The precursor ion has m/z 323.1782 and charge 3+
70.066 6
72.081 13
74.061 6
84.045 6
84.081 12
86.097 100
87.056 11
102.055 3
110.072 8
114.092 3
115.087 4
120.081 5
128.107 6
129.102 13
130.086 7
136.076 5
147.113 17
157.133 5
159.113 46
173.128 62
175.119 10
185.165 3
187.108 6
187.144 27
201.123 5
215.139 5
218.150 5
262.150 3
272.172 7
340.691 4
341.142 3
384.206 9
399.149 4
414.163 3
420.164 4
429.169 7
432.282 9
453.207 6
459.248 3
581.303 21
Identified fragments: 147.113 -> y1 +K; 74.061 -> y1^2; 581.303 -> y4 +YRD; 340.691 -> y5^2 +V; 384.206 -> y6^2 +S; 201.123 -> b2 +SI; 129.102 -> y1-H2O; 130.086 -> y1-NH3; 173.128 -> a2; 159.113 -> int SV-CO; 187.108 -> int SV; 72.081 -> Imm-V; 84.081 -> Imm-K-NH3; 86.097 -> Imm-L/I; 136.076 -> Imm-Y
Shortlist:
1. SISVYRDK: firm, 99%
Mods: none
Monoisotopic mass: 966.5134 Da
Error: -0.7 ppm
Share of listed intensity explained: 68%
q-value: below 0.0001
Source protein: Thy-1 membrane glycoprotein (Thy1, P01831)
Location: 120-127
Precursor neutral mass: 966.513 Da
Order taken from the database: S1-I2, Y5-D7

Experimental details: The sample is from Mus musculus. Proteolysis was carried out with trypsin. Setup: Q Exactive, HCD.